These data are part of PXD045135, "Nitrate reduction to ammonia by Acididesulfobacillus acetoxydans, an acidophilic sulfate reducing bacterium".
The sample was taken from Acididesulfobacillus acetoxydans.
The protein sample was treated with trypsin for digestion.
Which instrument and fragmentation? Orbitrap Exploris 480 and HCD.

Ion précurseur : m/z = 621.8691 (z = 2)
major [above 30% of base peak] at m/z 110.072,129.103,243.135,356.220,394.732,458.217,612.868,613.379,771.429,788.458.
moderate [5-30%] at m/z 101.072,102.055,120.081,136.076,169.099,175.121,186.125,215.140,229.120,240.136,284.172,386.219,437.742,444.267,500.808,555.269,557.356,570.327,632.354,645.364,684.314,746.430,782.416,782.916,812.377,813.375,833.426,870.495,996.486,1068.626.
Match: ELLVPVFRGGR
Posterior probability: 0.90
Not ruled out: none found
Chemical formula: C57H95N17O14
Calculated monoisotopic mass: 1241.7244 Da
Share of listed intensity explained: 54%
Measured neutral mass: 1241.724 Da
Residues the ladder does not order: P5-G10
Peak identities: 788.458 y7, 243.135 b2, 771.429 y7-NH3, 612.868 precursor-H2O^2, 356.220 b3, 394.732 y7^2, 557.356 y10^2, 102.055 a1, 215.140 a2, 444.267 y8^2, 175.121 y1, 500.808 y9^2, 386.219 y7-NH3^2, 870.495 y8-NH3, 120.081 imm(F), 1068.626 b10
Apparently also in the isolation window: RWDPEQVEEEKIPALGTKYYSADIHK (5+), giving 284.172 y2, 458.217 b3, 555.269 b4, 684.314 b5, 812.377 b6, 996.486 y8